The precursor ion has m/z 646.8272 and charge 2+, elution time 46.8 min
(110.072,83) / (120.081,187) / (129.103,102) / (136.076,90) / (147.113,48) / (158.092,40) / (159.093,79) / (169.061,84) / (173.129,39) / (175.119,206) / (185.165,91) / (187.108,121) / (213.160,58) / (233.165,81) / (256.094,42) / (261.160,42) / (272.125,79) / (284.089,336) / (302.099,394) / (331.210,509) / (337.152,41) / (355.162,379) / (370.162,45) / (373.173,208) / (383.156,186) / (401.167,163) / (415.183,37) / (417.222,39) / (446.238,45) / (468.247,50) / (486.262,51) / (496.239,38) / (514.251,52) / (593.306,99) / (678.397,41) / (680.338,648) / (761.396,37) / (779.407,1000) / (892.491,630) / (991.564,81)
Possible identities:
1. EGDVIVSFDGVR (prob. 99%)
Calculated monoisotopic mass: 1291.6408 Da
Error: -0.8 ppm
Share of listed intensity explained: 80%
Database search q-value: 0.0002
Measured neutral mass: 1291.640 Da
Order taken from the database: E1-D3, G10-V11
Ions assigned: immonium F 120.081 | y1-NH3 158.092 | b2-H2O 169.061 | y1 175.119 | int VI-CO 185.165 | int VS 187.108 | int VI 213.160 | int GDV 272.125 | b3-H2O 284.089 | b3 302.099 | y3 331.210 | a4 373.173 | b4-H2O 383.156 | b4 401.167 | y4 446.238 | b5-H2O 496.239 | b5 514.251 | y5 593.306 | y6 680.338 | y7-H2O 761.396 | y7 779.407 | y8 892.491 | y9 991.564

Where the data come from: Digestion enzyme: trypsin. MS/MS fragmentation: HCD.